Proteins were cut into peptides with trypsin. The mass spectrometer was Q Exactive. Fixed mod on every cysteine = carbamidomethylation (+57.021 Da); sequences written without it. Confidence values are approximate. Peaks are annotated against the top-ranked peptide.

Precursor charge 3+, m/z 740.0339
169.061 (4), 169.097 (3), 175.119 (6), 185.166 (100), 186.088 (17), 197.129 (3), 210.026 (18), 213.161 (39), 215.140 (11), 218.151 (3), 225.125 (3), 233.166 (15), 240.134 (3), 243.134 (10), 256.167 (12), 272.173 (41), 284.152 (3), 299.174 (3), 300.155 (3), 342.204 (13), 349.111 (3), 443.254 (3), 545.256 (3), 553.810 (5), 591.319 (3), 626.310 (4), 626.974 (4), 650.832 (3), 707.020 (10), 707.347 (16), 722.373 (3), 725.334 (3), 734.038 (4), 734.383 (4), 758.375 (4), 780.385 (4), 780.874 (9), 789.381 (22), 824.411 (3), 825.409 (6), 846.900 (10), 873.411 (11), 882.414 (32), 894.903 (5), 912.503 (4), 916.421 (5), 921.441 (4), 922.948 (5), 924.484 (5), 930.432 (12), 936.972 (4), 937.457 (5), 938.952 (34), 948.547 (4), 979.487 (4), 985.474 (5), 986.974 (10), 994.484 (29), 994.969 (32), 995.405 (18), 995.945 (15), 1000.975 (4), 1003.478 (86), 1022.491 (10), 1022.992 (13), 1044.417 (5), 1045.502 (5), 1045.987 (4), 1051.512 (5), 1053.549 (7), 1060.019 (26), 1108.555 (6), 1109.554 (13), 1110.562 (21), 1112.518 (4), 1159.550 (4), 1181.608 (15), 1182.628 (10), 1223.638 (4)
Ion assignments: no assignments
Proposed peptides: unknown
Measured neutral mass: 2217.080 Da